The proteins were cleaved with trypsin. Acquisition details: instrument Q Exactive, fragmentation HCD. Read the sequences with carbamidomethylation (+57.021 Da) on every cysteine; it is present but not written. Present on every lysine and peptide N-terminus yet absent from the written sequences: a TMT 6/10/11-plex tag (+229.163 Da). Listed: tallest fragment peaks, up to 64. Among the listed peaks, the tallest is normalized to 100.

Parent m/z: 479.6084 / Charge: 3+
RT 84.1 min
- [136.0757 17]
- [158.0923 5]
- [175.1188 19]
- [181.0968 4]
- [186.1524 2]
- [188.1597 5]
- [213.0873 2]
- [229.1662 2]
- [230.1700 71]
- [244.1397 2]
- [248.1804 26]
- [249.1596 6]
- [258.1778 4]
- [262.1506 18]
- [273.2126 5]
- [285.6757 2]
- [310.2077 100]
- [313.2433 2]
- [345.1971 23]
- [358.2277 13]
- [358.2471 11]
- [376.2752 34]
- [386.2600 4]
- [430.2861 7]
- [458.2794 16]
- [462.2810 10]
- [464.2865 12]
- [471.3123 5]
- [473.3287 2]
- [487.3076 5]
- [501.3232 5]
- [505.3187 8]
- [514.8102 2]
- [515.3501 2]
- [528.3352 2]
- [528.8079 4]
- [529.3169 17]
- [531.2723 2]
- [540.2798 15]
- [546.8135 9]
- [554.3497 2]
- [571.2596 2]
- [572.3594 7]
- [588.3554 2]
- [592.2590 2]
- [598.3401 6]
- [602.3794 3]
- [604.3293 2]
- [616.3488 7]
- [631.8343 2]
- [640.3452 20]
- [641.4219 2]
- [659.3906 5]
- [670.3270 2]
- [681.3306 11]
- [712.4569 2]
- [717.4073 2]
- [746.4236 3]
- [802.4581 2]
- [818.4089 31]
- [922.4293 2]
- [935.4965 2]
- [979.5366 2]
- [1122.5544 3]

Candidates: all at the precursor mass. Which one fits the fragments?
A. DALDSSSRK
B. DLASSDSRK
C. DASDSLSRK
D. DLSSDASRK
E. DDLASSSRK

DLASSDSRK, labeled B. The b and y ions that match come to 7 for A, 10 for B, 6 for C, 8 for D and 6 for E.

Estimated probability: 99%
Identified fragments:
mz,ion
230.17,intact tag
244.14,int(SR)
258.18,y2-NH3++
310.21,y3++
345.20,b1
376.28,y1
430.29,a2
458.28,b2
501.32,a3
515.35,y2-NH3
529.32,b3
531.27,b8++
546.81,y8++
588.36,a4
598.34,b4-H2O
602.38,y3-NH3
616.35,b4
717.41,y4-NH3
818.41,b6
979.54,y7